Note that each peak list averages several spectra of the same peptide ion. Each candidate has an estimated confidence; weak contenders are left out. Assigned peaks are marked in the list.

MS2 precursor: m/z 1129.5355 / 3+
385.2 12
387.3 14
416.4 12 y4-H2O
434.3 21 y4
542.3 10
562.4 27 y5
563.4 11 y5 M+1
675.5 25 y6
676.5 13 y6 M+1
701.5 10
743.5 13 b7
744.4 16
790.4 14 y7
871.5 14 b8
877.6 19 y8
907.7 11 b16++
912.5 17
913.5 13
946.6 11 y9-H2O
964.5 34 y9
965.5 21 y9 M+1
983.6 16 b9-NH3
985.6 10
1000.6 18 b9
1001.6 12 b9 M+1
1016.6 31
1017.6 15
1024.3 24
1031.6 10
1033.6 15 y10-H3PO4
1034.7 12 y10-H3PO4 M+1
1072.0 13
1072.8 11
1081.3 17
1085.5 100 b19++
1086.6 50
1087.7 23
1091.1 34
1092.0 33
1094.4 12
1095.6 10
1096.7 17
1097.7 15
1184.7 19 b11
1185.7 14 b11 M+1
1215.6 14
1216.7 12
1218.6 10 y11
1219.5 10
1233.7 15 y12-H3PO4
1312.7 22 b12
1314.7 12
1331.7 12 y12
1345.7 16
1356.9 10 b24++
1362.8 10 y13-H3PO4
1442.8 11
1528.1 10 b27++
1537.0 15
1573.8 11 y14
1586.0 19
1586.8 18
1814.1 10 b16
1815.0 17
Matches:
- SNPSDLEKEIAQC(cam)LLDIELSS(ph)SSDIKTDAK, 50%
- SNPSDLEKEIAQC(cam)LLDIELSSS(ph)SDIKTDAK, 20%
- SNPSDLEKEIAQC(cam)LLDIELS(ph)SSSDIKTDAK, 15%
- SNPSDLEKEIAQC(cam)LLDIELSSSS(ph)DIKTDAK, 15%

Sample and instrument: The sample comes from Plasmodium falciparum. The peptide ions were fragmented by CID. Fragment masses are of low resolution, good to about 0.5 m/z.